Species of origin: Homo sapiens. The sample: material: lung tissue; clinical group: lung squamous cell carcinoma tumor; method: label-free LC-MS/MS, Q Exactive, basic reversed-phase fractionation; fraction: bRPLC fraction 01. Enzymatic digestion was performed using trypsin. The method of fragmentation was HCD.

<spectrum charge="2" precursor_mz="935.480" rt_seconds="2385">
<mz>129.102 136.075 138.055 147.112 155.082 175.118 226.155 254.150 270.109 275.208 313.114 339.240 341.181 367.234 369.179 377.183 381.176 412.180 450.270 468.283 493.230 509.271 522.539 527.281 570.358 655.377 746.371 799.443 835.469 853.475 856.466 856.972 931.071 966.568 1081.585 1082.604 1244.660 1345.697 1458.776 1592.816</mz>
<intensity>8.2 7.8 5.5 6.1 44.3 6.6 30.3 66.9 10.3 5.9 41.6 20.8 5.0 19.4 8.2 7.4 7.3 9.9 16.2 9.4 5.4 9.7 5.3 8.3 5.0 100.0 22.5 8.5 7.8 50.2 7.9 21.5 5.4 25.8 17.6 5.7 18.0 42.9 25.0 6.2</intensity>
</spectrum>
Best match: [Carbamyl]-DPGVITYDLPTPPGEKK
Confidence in the match: secure
PTMs: carbamylation on the N-terminus
Monoisotopic mass: 1868.9520 Da
Intensity explained: 73%
Protein match: Valine--tRNA ligase (VARS1, P26640)
Position in protein: 274-290
Observed mass: 1868.945 Da
Fragment assignments: 129.10 (y1-H2O), 136.08 (imm. Y), 147.11 (y1), 155.08 (internal-PG), 254.15 (internal-PGV), 275.21 (y2), 313.11 (b3), 367.23 (internal-PGVI), 381.18 (internal-PPGE), 412.18 (b4), 468.28 (internal-PGVIT), 493.23 (internal-ITYD), 509.27 (internal-PPGEK), 655.38 (y6), 835.47 (y8-H2O), 853.48 (y8), 856.47 (y16^2), 966.57 (y9), 1081.59 (y10), 1244.66 (y11), 1345.70 (y12), 1458.78 (y13)